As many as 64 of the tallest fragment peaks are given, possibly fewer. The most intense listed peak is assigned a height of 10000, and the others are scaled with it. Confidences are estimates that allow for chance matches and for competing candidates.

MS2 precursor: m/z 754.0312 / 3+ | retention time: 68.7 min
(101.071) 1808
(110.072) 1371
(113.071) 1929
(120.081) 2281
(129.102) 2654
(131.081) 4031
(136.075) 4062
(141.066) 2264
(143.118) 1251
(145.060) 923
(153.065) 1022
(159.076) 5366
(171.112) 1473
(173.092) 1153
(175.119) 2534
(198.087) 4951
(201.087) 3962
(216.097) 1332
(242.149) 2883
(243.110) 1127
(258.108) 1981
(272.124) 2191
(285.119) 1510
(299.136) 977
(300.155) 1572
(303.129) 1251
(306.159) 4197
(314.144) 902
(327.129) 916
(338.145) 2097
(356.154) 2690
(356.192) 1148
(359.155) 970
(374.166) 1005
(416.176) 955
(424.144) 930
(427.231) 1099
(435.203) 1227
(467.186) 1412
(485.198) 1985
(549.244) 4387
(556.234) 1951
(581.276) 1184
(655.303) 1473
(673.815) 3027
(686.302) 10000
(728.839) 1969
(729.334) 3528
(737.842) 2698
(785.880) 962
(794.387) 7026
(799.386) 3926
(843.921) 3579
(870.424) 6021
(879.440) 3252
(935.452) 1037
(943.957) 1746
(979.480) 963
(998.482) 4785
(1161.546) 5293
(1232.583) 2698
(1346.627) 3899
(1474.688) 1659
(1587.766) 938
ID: GTGSAEAVLQNAYQAIHNEMR
How sure: very strong, 99%
Other candidates: none found
Chemical formula: C94H150N30O33S; Calculated monoisotopic mass: 2259.0702 Da; Explained intensity: 89%; Source protein: A-kinase anchor protein 3 (AKAP3, O75969); Location: 722-742; Protein's organism: Homo sapiens; Neutral mass: 2259.072 Da
What each peak is:
(101.071) 1808 Imm-Q
(110.072) 1371 Imm-H
(113.071) 1929 ?
(120.081) 2281 ?
(129.102) 2654 ?
(131.081) 4031 a2
(136.075) 4062 Imm-Y
(141.066) 2264 b2-H2O
(143.118) 1251 int AV-CO
(145.060) 923 int GS
(153.065) 1022 ?
(159.076) 5366 b2
(171.112) 1473 int AV
(173.092) 1153 int AE-CO
(175.119) 2534 y1
(198.087) 4951 b3-H2O
(201.087) 3962 int AE
(216.097) 1332 b3
(242.149) 2883 int LQ
(243.110) 1127 int QN
(258.108) 1981 ?
(272.124) 2191 int AEA
(285.119) 1510 b4-H2O
(299.136) 977 ?
(300.155) 1572 int EAV
(303.129) 1251 b4
(306.159) 4197 y2
(314.144) 902 int QNA
(327.129) 916 ?
(338.145) 2097 ?
(356.154) 2690 b5-H2O
(356.192) 1148 int LQN
(359.155) 970 int SAEA
(374.166) 1005 b5
(416.176) 955 ?
(424.144) 930 ?
(427.231) 1099 int LQNA
(435.203) 1227 y3
(467.186) 1412 ?
(485.198) 1985 b6-H2O
(549.244) 4387 y4
(556.234) 1951 b7-H2O
(581.276) 1184 y9++
(655.303) 1473 b8-H2O
(673.815) 3027 y11++
(686.302) 10000 y5
(728.839) 1969 y12-H2O++
(729.334) 3528 y12-NH3++
(737.842) 2698 y12++
(785.880) 962 y13-NH3++
(794.387) 7026 y13++
(799.386) 3926 y6
(843.921) 3579 y14++
(870.424) 6021 y7
(879.440) 3252 y15++
(935.452) 1037 y16-NH3++
(943.957) 1746 y16++
(979.480) 963 y17++
(998.482) 4785 y8
(1161.546) 5293 y9
(1232.583) 2698 y10
(1346.627) 3899 y11
(1474.688) 1659 y12
(1587.766) 938 y13

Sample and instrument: The material is from Homo sapiens. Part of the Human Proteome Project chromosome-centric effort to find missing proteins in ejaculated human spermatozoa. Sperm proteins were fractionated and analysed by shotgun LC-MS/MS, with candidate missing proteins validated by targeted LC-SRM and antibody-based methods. Conditions of this sample: material: ejaculated spermatozoa. Protease for the digest: trypsin. Dissociation method: HCD.